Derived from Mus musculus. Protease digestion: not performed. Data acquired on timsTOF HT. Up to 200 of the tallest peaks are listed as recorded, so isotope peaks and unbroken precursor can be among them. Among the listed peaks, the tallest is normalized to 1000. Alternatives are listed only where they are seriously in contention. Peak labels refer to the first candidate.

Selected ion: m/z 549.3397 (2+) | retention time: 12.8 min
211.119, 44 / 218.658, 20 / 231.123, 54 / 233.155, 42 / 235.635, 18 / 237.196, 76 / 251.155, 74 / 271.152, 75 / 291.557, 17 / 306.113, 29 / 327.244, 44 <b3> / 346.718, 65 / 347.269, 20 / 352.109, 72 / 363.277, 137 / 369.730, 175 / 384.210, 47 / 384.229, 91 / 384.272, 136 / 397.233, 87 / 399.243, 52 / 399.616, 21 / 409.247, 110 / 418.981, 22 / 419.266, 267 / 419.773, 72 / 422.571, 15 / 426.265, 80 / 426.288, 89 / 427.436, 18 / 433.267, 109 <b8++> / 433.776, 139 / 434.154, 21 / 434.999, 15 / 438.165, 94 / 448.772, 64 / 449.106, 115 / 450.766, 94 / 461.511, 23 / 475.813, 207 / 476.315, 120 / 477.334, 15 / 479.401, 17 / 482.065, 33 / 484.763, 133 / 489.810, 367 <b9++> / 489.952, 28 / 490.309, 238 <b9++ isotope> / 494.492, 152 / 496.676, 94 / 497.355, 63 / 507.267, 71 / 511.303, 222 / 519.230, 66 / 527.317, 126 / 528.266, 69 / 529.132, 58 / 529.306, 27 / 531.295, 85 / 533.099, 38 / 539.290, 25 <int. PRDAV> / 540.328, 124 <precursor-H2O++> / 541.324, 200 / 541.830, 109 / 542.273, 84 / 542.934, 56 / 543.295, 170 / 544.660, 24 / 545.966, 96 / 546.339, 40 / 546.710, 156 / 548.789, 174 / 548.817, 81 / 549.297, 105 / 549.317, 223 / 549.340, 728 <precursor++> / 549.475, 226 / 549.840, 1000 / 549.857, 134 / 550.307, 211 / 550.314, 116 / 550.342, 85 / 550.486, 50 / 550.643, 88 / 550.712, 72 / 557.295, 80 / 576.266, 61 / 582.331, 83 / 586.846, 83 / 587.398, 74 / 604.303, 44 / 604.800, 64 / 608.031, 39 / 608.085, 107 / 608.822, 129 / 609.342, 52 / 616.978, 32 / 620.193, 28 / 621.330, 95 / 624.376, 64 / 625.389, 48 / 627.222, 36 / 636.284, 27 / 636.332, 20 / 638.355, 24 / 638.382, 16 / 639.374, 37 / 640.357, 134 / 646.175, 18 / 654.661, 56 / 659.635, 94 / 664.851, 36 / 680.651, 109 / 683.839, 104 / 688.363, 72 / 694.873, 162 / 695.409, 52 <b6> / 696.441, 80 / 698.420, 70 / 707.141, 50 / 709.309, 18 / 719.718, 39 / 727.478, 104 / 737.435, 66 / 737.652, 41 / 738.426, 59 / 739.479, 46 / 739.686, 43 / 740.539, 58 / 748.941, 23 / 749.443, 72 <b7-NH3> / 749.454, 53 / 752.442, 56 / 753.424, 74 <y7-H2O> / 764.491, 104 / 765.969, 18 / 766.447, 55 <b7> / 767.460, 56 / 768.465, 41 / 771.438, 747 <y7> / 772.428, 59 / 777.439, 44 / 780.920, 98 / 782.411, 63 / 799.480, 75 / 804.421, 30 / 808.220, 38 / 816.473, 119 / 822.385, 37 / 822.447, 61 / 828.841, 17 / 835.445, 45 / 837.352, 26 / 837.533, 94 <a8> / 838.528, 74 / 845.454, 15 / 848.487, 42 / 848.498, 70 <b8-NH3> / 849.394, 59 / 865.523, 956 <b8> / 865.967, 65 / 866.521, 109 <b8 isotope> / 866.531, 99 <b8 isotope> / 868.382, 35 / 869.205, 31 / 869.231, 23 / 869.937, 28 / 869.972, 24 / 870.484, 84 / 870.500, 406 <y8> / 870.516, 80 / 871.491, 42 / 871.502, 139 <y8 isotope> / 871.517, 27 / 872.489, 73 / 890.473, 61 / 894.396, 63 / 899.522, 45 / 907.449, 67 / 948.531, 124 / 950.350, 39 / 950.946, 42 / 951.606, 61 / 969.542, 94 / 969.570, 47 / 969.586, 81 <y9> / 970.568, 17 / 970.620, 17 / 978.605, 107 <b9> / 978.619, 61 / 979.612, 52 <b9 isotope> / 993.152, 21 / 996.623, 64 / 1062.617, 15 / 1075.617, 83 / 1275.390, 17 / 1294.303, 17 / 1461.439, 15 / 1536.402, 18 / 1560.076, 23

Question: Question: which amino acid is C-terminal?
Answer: T, that is, threonine.

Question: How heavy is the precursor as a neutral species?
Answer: 1096.665 Da = 2 × (m/z − 1.00728).

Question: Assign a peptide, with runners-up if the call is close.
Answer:
1. KVVPRDAVIT	very high, 99%

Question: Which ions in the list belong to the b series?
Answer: b3, b6, b7, b8 and b9.

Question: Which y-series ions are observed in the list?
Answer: y7, y8 and y9.

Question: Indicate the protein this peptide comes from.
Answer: Cytochrome P450 3A11 (Cyp3a11, Q64459), residues 493 to 502; it is shared, with other genes numbering 2.

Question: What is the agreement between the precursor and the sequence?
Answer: The theoretical value, m/z 549.3375, yields a relative error of +4.0 ppm.